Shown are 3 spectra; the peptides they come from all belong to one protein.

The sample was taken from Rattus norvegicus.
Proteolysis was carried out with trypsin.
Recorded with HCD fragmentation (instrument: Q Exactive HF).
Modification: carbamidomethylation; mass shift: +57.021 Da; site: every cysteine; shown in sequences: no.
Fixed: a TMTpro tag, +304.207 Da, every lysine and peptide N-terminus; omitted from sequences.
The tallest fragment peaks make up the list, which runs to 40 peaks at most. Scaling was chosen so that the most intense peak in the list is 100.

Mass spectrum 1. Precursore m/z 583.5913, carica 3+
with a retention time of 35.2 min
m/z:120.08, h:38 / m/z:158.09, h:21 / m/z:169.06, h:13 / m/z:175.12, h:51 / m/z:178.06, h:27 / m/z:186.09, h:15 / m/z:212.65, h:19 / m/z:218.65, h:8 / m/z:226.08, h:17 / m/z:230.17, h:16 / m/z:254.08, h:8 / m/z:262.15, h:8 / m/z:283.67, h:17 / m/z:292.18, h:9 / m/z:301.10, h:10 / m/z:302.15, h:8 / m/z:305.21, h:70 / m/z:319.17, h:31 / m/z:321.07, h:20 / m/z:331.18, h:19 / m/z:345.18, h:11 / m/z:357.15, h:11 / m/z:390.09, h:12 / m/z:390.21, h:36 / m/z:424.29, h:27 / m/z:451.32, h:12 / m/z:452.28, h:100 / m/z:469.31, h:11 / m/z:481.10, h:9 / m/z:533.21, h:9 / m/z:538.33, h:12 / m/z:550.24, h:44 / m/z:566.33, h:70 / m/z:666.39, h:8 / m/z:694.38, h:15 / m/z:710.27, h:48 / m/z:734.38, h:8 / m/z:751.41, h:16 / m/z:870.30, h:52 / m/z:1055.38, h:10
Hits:
1. FNQGQCCCAGSR (prob. 0.99)
Peak annotations: immonium F 120.08; y_1-NH3 158.09; y_1 175.12; internal QG 186.09; y_2 262.15; y_3-NH3 302.15; whole tag 305.21; y_3 319.17; internal CC 321.07; y_4 390.21; a_1 424.29; b_1 452.28; internal CCC 481.10; y_5-NH3 533.21; a_2 538.33; y_5 550.24; b_2 566.33; a_3 666.39; b_3 694.38; y_6 710.27; b_4-NH3 734.38; b_4 751.41; y_7 870.30; y_9 1055.38

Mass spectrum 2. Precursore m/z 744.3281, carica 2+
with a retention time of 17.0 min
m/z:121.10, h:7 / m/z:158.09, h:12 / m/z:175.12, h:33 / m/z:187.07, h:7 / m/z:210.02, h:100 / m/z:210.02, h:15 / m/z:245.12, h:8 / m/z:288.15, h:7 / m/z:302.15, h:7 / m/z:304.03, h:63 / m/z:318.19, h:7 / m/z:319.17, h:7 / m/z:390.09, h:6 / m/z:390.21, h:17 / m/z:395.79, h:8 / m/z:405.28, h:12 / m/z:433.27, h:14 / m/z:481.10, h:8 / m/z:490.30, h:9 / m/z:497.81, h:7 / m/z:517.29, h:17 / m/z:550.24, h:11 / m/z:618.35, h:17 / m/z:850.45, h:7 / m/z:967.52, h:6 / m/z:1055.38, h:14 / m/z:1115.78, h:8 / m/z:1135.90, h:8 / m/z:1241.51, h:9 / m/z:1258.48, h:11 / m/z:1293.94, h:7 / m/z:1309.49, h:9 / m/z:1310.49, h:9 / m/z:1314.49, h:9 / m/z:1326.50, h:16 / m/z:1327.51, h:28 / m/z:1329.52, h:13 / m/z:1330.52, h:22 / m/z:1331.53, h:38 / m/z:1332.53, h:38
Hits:
1. QGQCCCAGSR (prob. 0.99)
Peak annotations: y_1-NH3 158.09; y_1 175.12; y_2-NH3 245.12; y_3-NH3 302.15; y_3 319.17; y_4 390.21; a_1 405.28; b_1 433.27; internal CCC 481.10; b_2 490.30; y_5 550.24; b_3 618.35; y_9 1055.38

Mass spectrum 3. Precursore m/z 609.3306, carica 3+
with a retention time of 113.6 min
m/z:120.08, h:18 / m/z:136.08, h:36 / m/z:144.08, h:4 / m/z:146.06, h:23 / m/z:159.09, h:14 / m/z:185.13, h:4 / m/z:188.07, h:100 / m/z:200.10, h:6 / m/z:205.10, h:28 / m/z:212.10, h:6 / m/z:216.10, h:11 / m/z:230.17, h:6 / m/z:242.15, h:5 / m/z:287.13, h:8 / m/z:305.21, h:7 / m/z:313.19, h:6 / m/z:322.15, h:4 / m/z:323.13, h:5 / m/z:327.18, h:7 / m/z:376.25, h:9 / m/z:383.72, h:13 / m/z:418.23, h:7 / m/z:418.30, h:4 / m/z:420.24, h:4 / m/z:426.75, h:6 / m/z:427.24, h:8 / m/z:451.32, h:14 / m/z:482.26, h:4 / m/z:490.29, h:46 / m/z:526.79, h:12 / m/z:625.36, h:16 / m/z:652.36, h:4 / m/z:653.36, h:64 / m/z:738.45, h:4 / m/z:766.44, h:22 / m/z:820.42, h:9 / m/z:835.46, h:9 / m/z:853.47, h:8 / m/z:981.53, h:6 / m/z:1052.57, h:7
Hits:
1. ANYLSQALQAGTVW (prob. 0.99)
Peak annotations: immonium Y 136.08; immonium W 159.09; internal AL 185.13; internal QA 200.10; y_1 205.10; internal SQ 216.10; internal LQ 242.15; internal SQA 287.13; whole tag 305.21; internal QAL 313.19; b_1 376.25; b_2 490.29; a_3 625.36; b_3 653.36; a_4 738.45; b_4 766.44; b_5-H2O 835.46; b_5 853.47; b_6 981.53; b_7 1052.57

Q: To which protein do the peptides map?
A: Aldehyde dehydrogenase, mitochondrial (Aldh2, P11884).

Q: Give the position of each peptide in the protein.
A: FNQGQCCCAGSR (315-326), QGQCCCAGSR (317-326), ANYLSQALQAGTVW (458-471).

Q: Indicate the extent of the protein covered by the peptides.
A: Of 519 residues, they cover 26 (5%).